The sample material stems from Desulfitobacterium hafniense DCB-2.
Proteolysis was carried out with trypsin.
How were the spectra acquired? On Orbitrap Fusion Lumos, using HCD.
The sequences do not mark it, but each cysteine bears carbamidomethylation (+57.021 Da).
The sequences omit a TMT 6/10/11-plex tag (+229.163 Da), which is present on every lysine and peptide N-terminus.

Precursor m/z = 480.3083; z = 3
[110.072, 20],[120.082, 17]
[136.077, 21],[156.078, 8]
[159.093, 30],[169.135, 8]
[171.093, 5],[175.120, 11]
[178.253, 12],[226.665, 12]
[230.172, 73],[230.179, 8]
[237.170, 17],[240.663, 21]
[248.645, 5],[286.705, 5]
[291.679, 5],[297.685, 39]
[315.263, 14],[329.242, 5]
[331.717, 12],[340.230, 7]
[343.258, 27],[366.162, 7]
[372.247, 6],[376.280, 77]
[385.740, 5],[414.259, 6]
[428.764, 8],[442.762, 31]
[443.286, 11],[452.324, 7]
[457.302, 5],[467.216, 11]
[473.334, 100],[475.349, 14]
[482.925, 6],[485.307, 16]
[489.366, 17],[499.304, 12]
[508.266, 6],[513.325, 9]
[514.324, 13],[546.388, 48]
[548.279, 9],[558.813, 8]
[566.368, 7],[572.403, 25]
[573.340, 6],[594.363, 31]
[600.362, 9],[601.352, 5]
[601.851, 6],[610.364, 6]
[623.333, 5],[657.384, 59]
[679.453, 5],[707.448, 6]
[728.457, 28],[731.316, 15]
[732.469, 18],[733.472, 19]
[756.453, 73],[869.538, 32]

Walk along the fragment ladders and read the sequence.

Precursor at m/z 480.3083 and 3+, hence neutral mass 1437.903 Da.

y-ion series, C-terminus onward, starting at 19.018 (water plus a proton):
y1 376.280: +357.262 = K(+229.16)
y2 489.366: +113.086 = L/I
y3 546.388: +57.022 = G
y4 732.469: +186.081 = W
MH+ - last y ion: 706.44 = a gap of unknown composition

The b series goes from the N-terminus, and its starting value is a proton (1.007):
b1 343.258: +342.251 = L/I with the terminal +229.16
b3 594.363: +251.105 = a gap (could be H + N, in either order)
b4 707.448: +113.085 = L/I

Sequence with mass gaps: L[251.105 Da]LWGLK. Any L could be I.

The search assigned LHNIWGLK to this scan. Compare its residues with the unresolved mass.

HN accounts for the 251.105 gap (calc. 251.102).
The whole peptide comes to 1437.886 Da, against 1437.903 measured.

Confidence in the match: confident, 99%
Peak identities: 110.07 is H immonium; 159.09 is W immonium; 230.17 is intact tag; 240.66 is b2^2; 297.69 is b3^2; 315.26 is a1; 343.26 is b1; 376.28 is y1; 452.32 is a2; 489.37 is y2; 546.39 is y3; 566.37 is a3; 594.36 is b3; 679.45 is a4; 707.45 is b4; 732.47 is y4